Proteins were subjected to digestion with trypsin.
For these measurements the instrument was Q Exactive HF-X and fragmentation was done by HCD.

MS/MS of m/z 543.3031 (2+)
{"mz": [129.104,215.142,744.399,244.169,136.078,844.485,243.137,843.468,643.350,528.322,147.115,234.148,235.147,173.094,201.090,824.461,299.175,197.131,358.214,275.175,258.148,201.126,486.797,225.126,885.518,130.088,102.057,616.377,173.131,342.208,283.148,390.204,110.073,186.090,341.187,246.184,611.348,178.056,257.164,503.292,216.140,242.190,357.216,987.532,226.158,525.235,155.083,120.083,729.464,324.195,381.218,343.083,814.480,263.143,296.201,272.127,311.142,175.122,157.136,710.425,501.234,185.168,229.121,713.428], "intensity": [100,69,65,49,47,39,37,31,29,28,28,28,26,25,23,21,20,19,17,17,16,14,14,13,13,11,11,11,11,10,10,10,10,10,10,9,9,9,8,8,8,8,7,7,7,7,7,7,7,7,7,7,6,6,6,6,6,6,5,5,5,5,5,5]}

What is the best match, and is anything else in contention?
AEATDQILPK (0.99)

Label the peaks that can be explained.
y1-H2O 129.104; y2 244.169; y1 147.115; a2 173.094; b2 201.090; y8 885.518; y1-NH3 130.088; imm E 102.057; y6++ 357.216; y2-H2O 226.158; y7 814.480; b3 272.127; y6 713.428

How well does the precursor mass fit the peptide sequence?
Theory gives m/z 543.2955; the error is then +14.0 ppm.